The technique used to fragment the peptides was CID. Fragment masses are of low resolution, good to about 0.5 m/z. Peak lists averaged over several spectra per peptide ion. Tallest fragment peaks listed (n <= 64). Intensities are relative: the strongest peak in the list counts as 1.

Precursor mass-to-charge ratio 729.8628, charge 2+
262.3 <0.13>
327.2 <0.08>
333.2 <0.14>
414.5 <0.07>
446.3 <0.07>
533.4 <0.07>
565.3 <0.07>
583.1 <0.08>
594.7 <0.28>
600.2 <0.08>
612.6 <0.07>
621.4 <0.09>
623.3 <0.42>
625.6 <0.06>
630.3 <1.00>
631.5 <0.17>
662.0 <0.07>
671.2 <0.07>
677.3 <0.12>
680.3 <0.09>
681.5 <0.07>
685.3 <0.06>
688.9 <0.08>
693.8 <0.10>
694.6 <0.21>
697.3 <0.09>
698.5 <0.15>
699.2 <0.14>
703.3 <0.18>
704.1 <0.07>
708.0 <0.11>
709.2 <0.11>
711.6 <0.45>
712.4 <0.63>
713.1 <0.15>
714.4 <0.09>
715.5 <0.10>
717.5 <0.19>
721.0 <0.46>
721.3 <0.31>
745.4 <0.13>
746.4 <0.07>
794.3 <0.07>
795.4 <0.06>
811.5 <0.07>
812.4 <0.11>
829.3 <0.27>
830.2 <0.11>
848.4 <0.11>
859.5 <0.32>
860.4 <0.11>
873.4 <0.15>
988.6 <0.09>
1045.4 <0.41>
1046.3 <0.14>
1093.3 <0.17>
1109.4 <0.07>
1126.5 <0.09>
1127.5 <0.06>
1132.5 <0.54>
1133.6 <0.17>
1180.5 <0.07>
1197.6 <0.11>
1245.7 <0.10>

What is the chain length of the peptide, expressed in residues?
It contains 14 residues.

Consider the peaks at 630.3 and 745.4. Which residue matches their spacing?
The residue mass of aspartate (D) is 115.0, which matches the gap of 115.1.

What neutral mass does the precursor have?
By the relation M = (m/z − 1.00728) × 2, M is 1457.711 Da.

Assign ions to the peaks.
y(2) +SR (262.3); y(3) +A (333.2); y(4) +L (446.3); y(5) +S (533.4); y(6) +P (630.3); y(7) +D (745.4); y(8) +N (859.5); y(9) +E (988.6); y(10) +G (1045.4); y(11) +S (1132.5); y(12) +L (1245.7); y(12)^2+ (623.3); y(13)^2+ +N (680.3); b(3) +VNL (327.2); b(6) +SGE (600.2); b(7) +N (714.4); b(8) +D (829.3); b(11) +PSL (1126.5); b(12) +A (1197.6); b(6)-17 (583.1); b(7)-17 (697.3); b(8)-18 (811.5); b(8)-17 (812.4); b(11)-17 (1109.4); b(12)-17 (1180.5); parent-18^2+ (721.0); y(7) iso1 (746.4); b(8) iso1 (830.2); y(8) iso1 (860.4); y(10) iso1 (1046.3); b(11) iso1 (1127.5); y(11) iso1 (1133.6)

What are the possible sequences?
VNLSGENDPSLASR (99%)